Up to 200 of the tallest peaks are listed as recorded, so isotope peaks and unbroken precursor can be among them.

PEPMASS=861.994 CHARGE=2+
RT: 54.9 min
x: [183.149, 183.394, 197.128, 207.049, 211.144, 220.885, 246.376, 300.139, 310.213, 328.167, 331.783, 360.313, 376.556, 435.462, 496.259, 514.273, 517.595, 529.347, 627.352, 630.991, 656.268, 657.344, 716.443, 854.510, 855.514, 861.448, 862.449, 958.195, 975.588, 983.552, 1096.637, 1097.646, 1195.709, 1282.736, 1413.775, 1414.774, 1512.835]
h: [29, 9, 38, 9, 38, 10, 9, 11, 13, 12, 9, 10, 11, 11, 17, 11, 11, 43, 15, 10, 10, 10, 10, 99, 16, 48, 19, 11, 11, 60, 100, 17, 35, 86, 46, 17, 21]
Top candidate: LPVMSVLEPLDAVALR (99%)
Mods: none
Organism: Chlorobaculum tepidum
Precursor neutral mass: 1721.973 Da
Residues the ladder does not order: L1-P2, P9-D11, A12-R16
Peak identities: y10+ 1096.637 | y8+ 854.510 | y12+ 1282.736 | y9+ 983.552 | y13+ 1413.775 | y5+ 529.347 | b2+ 211.144 | int. PV 197.128 | y11+ 1195.709 | a2+ 183.149 | y14+ 1512.835 | y10+ isotope 1097.646 | y13+ isotope 1414.774 | y8+ isotope 855.514 | b6+ 627.352 | b3+ 310.213 | int. PVM 328.167 | int. PVMSV 514.273

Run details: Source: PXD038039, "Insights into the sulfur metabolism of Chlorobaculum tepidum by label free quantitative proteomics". Species sampled: Chlorobaculum tepidum TLS. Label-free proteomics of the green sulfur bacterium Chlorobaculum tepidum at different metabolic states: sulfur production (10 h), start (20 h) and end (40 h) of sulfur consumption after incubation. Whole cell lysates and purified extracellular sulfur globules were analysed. Sample details: material: extracellular sulfur globules; time: 40 hours post incubation. Protein digestion was performed with trypsin. The experiment used HCD for fragmentation.